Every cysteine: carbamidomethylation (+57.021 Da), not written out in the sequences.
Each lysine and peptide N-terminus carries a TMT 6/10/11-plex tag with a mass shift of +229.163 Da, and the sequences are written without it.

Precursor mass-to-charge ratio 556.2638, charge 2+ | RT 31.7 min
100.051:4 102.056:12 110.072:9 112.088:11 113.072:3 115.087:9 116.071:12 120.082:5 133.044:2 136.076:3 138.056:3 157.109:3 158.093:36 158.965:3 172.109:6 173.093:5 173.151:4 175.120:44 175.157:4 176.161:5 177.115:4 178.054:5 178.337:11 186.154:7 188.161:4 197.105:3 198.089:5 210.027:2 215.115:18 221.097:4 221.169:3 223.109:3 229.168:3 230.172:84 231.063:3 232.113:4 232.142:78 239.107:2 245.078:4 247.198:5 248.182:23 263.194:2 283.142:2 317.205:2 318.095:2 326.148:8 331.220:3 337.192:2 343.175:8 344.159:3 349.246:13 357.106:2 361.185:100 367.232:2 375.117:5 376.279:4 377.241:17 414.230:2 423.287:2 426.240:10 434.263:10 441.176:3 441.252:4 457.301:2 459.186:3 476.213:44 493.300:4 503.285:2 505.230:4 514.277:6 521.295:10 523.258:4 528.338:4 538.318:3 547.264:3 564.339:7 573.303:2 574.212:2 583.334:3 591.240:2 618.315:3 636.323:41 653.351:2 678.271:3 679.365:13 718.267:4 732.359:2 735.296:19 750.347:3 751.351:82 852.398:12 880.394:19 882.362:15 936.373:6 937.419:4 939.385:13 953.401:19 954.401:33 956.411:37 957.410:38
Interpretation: FGSDDEGR, secure
Share of listed intensity explained: 63%
Bonds covered: 7 of 7
Residues the ladder does not order: none
Peak annotations:
* 102.056 = immonium E
* 112.088 = immonium R-NH3
* 120.082 = immonium F
* 157.109 = y1-H2O
* 158.093 = y1-NH3
* 175.120 = y1
* 215.115 = y2-NH3
* 230.172 = cleaved tag
* 231.063 = int DD
* 232.142 = y2
* 245.078 = int DE
* 318.095 = int SDD
* 343.175 = y3-H2O
* 344.159 = y3-NH3
* 349.246 = a1
* 361.185 = y3
* 375.117 = int GSDD
* 377.241 = b1
* 434.263 = b2
* 459.186 = y4-NH3
* 476.213 = y4
* 493.300 = a3
* 503.285 = b3-H2O
* 521.295 = b3
* 547.264 = parent-H2O++
* 574.212 = y5-NH3
* 591.240 = y5
* 618.315 = b4-H2O
* 636.323 = b4
* 678.271 = y6
* 718.267 = y7-NH3
* 735.296 = y7
* 751.351 = b5
* 852.398 = a6
* 880.394 = b6
* 937.419 = b7

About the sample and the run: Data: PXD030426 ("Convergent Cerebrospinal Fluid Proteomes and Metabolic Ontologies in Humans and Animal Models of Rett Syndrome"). Organisms in this study: Homo sapiens and Rattus norvegicus. The study compares proteomes of wild type and Mecp2 knockout rat cortex, hippocampus and cerebrospinal fluid at postnatal day 25, cerebrospinal fluid of Rett syndrome patients before and after recombinant IGF-1 treatment, and LUHMES neurons carrying Mecp2 knockout or disease-associated point mutations. Tissue and cell samples were TMT-labelled; cerebrospinal fluid was measured label-free. Only two TMT pooled runs are deposited here. Tissue lysed in 8 M urea Tris buffer with protease and phosphatase inhibitors, trypsin digested overnight, TMT labelled and pooled; analysed on Orbitrap Fusion Lumos. Digestion was done with trypsin. Instrument: Orbitrap Fusion Lumos; fragmentation: HCD.